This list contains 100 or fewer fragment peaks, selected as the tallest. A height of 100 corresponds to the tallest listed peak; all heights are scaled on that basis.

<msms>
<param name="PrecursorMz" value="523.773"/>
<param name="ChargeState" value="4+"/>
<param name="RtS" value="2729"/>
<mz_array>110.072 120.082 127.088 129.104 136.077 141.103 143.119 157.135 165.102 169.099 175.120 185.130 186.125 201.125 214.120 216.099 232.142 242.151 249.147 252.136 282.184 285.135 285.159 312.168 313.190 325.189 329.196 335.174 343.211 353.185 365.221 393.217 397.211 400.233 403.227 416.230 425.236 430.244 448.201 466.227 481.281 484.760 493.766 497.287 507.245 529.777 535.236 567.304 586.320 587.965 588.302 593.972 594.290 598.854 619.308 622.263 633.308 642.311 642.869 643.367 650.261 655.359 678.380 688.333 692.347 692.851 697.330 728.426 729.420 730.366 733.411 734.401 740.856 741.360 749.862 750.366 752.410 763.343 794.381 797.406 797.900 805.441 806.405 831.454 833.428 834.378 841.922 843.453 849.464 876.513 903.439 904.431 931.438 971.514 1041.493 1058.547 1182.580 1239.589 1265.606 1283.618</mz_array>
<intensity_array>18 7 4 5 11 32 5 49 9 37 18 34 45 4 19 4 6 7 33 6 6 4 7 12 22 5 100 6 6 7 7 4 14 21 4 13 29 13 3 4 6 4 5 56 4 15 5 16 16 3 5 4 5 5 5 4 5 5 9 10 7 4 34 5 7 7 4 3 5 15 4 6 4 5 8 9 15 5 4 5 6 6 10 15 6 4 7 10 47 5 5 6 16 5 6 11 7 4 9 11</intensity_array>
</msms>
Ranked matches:
1) ALQPALDSYFHPPGTPAPGR | very strong
Calculated monoisotopic mass: 2091.0538 Da | Matched intensity: 64% | Cleavages seen: 16 of 19 | From protein: Interleukin-17 receptor C (IL17RC, Q8NAC3) | Location: 758-777 | Protein's organism: Homo sapiens | Measured neutral mass: 2091.063 Da
Assignments: 329.20 (y3); 497.29 (y5); 157.14 (a2); 849.46 (y9); 169.10 (int(PA)); 185.13 (b2); 249.15 (y5^2); 141.10 (int(PA-28)); 425.24 (y9^2); 313.19 (b3); 400.23 (y4); 175.12 (y1); 110.07 (imm H); 567.30 (y11^2); 752.41 (y8); 831.45 (y9-18); 397.21 (int(PALD)); 416.23 (y9-18^2); 312.17 (y3-17); 136.08 (imm Y); 806.41 (y15^2); 750.37 (y14^2 iso1); 165.10 (y3^2); 749.86 (y14^2); 353.19 (int(PPGT)); 692.85 (y13^2 iso1); 841.92 (y16^2); 120.08 (imm F); 242.15 (int(LQ)); 692.35 (y13^2); 282.18 (int(PAL)); 734.40 (y8-18); 481.28 (b5); 797.90 (y15-17^2); 232.14 (y2); 252.14 (int(PPG)); 493.77 (y10^2); 535.24 (int(SYFH)); 797.41 (y15-18^2); 741.36 (y14-18^2 iso1); 740.86 (y14-18^2); 593.97 (y17^3); 655.36 (y7); 285.14 (int(FH)); 484.76 (y10-18^2); 393.22 (b4-17); 448.20 (int(YFH))

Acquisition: The material is from Homo sapiens. The protein sample was treated with trypsin for digestion. Fragmentation type: HCD.